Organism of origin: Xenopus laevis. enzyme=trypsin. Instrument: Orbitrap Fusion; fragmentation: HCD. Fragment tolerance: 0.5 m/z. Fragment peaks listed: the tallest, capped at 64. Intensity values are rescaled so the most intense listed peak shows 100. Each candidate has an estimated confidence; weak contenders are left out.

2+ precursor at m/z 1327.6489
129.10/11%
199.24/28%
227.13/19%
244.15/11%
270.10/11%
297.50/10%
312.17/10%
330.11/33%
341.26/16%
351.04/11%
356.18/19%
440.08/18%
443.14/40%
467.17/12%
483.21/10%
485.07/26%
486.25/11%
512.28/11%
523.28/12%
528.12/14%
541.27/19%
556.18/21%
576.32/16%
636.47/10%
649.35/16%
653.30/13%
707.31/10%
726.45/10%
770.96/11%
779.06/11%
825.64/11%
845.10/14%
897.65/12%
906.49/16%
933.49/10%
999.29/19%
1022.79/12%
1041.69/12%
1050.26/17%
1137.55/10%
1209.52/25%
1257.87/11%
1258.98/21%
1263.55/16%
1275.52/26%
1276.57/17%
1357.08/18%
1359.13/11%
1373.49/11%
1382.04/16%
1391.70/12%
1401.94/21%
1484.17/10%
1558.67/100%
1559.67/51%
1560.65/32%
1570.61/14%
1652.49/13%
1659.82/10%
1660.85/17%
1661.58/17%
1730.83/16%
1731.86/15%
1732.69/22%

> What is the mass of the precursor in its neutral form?
Applying (m/z − 1.00728) × 2 yields 2653.283 Da.

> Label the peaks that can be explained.
y(5): 576.32
y(8): 999.29
y(10): 1275.52
y(13): 1558.67
y(14): 1659.82
y(15): 1730.83
y(19)++: 1050.26
b(2): 227.13
b(3): 356.18
b(5): 556.18
b(6): 653.30
y(13)-H2O++: 770.96
b(4)-H2O: 467.17
b(9)-H2O: 906.49
a(2): 199.24
y(10) isotope: 1276.57
y(13) isotope: 1559.67
y(15) isotope: 1731.86

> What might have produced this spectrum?
IIEEAPATVATPSVFEYMEQCAVR
Certainty: confident

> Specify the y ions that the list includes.
y5, y8, y10, y13, y14, y15 and y19.

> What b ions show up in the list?
b2, b3, b5 and b6.

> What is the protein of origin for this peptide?
acetyl-CoA carboxylase (LOC108715603, A0A1L8HZX3), residues 490 to 513.

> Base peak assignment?
The signal at m/z 1558.67 is annotated y(13): the last 13 residues (PSVFEYMEQCAVR), charge 1+.